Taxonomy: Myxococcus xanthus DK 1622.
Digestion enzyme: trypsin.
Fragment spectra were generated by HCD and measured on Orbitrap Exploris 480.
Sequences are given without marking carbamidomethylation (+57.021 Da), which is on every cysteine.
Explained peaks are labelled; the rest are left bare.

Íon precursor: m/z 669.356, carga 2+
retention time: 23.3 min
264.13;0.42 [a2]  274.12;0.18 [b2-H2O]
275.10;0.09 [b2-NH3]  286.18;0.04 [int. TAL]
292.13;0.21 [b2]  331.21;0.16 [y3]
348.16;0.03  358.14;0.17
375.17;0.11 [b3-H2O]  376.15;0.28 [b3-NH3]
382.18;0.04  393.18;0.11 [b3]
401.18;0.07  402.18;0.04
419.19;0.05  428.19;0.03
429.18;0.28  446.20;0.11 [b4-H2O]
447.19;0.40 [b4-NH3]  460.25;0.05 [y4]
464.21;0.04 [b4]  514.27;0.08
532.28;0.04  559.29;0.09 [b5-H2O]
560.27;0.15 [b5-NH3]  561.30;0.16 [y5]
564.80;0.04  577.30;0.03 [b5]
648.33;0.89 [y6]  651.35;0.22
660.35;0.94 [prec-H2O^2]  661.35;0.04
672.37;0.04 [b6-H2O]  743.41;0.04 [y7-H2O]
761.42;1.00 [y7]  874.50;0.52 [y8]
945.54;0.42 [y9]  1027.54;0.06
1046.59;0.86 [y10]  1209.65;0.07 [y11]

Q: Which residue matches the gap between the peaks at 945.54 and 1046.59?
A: Peak-to-peak difference 101.05; matches threonine (T), residue mass 101.05.

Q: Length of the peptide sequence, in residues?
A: It has 12 residues.

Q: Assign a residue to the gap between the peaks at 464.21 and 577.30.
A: Gap 113.09: leucine or isoleucine (L/I), residue mass 113.08.

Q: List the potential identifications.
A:
  QYTALLSTEGVR, probability 0.99

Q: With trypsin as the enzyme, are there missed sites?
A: There are none.